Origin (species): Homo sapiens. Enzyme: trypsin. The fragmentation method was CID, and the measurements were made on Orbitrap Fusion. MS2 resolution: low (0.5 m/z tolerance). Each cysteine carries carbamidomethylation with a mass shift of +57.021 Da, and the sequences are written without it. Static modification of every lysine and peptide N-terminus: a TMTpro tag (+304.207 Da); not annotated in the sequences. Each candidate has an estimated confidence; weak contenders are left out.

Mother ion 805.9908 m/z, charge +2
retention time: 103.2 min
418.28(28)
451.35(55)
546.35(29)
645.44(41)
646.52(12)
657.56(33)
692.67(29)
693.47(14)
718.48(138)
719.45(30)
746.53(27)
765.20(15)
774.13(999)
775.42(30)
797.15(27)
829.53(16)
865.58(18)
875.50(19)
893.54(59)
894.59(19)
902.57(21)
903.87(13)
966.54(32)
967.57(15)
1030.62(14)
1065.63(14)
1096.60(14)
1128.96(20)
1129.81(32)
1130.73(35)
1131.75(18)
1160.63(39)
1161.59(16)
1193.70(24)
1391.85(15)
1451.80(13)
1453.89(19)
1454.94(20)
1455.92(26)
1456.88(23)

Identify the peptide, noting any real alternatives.
1) LQVTM[Oxidation]PGIK	0.99

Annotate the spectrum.
418.28 (b1), 451.35 (y1), 645.44 (b3), 646.52 (b3+i), 718.48 (y4), 719.45 (y4+i), 746.53 (b4), 797.15 (prec-H2O(2+)), 875.50 (b5-H2O), 893.54 (b5), 894.59 (b5+i), 966.54 (y6), 967.57 (y6+i), 1160.63 (b8), 1161.59 (b8+i), 1193.70 (y8)

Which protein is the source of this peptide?
Neuroblast differentiation-associated protein AHNAK (AHNAK, Q09666), residues 244 to 252.